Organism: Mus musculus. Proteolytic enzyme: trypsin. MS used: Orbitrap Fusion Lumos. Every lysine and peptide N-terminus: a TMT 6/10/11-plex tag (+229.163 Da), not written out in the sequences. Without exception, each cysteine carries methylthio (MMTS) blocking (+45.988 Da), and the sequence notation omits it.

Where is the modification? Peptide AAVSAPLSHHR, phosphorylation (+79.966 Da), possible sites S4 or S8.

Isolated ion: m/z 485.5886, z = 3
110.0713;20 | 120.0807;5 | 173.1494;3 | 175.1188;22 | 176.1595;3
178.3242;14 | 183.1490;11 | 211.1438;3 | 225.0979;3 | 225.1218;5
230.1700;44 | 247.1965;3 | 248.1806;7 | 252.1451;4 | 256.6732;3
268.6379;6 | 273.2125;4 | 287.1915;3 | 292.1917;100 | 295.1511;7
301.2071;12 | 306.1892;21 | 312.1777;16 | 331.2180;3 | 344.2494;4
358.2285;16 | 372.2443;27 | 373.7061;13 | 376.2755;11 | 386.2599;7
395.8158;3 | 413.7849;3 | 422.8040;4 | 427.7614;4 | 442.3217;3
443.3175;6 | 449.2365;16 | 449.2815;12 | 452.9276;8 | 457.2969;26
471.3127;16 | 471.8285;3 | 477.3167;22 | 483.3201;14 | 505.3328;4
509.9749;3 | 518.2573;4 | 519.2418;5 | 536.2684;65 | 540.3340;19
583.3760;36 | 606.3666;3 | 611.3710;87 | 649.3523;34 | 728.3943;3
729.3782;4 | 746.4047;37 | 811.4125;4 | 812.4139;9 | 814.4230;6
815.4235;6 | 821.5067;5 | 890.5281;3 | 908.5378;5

The site of modification is S4; the peptide is AAVS(+79.97)APLSHHR. There is a fit between y4+ at 536.2684, y5+ at 649.3523 and y6+ at 746.4047 and S4, and none between y4+ at 536.2684, y5+ at 649.3523 and y6+ at 746.4047 and S8.

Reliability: very high
Ion assignments:
y1+ 175.1188
y2+ 312.1777
y3+ 449.2365
y3++ 225.1218
y4+ 536.2684
y4++ 268.6379
y5+ 649.3523
y6+ 746.4047
y6++ 373.7061
b1+ 301.2071
b2+ 372.2443
b3+ 471.3127
y2-NH3+ 295.1511
y4-H2O+ 518.2573
y4-NH3+ 519.2418
y6-H2O+ 728.3943
y6-NH3+ 729.3782
b4-H3PO4+ 540.3340
b5-H3PO4+ 611.3710
b7-H3PO4+ 821.5067
b8-H3PO4+ 908.5378
a1+ 273.2125
a2+ 344.2494
a3+ 443.3175
parent-H3PO4+++ 452.9276
internal PL-CO 183.1490
internal PL 211.1438
internal SH 225.0979
H immonium 110.0713
whole tag 230.1700